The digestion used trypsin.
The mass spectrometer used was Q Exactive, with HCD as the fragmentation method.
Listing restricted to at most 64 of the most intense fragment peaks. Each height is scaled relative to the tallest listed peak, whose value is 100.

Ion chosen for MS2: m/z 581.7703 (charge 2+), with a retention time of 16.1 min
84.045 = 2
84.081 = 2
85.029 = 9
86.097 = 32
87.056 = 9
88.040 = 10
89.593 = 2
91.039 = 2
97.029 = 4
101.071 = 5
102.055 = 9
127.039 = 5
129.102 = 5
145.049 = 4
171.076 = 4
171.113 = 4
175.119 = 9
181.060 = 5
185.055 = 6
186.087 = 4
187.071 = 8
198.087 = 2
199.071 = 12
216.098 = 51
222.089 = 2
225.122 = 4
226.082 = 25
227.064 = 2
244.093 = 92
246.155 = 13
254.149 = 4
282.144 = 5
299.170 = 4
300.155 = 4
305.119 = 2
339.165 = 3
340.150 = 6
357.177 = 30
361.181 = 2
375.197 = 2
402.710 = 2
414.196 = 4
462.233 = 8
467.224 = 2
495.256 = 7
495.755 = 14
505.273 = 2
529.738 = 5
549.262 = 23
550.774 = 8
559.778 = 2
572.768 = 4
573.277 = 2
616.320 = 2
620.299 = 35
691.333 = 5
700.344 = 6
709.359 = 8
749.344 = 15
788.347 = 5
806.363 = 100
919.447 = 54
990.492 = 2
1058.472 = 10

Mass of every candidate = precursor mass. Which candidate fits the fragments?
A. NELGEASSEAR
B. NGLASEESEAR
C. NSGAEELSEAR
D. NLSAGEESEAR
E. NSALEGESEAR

Best fit: A

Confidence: high
Annotation: 84.05 = Imm-E-H2O, 86.10 = Imm-L/I, 87.06 = a1, 102.06 = Imm-E, 171.11 = int. LG, 175.12 = y1, 187.07 = int. GE, 216.10 = a2, 226.08 = b2-H2O, 227.06 = b2-NH3, 244.09 = b2, 246.16 = y2, 282.14 = int. ELG-H2O, 300.16 = int. ELG, 339.17 = b3-H2O, 340.15 = b3-NH3, 357.18 = b3, 375.20 = y3, 414.20 = b4, 462.23 = y4, 549.26 = y5, 572.77 = p-H2O^2+, 620.30 = y6, 749.34 = y7, 788.35 = b8, 806.36 = y8, 919.45 = y9